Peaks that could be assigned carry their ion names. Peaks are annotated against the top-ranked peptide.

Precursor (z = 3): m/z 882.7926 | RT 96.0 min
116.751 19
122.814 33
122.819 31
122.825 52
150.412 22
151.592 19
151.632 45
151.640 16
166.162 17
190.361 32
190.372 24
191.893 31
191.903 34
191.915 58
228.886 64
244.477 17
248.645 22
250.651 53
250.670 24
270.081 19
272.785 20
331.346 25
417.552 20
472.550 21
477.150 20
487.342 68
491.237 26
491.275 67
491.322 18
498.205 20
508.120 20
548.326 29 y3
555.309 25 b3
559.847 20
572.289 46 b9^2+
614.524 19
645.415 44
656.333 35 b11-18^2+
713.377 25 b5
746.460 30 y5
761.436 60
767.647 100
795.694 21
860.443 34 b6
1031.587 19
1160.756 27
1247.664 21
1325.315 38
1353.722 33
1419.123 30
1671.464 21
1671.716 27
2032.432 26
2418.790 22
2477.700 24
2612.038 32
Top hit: (+229.16)-STHGTFPGEVSATDNGIVVDGK(+229.16)
Reliability: 60%
Not ruled out: other [40%]
Observed mass: 2645.356 Da

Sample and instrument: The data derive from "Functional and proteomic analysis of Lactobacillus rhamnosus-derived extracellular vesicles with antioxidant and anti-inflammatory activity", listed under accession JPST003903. The sample is from Lacticaseibacillus rhamnosus. The sample: strain: BS-Pro-8 (KCTC 15876BP); material: bacterial vesicles (extracellular vesicles and cell-derived vesicles, pooled); method: TMT 6-plex, nano-LC C18, Orbitrap Exploris 480; tmt channels: extracellular vesicles and cell-derived vesicles. The protease here was trypsin. Fragmented using HCD.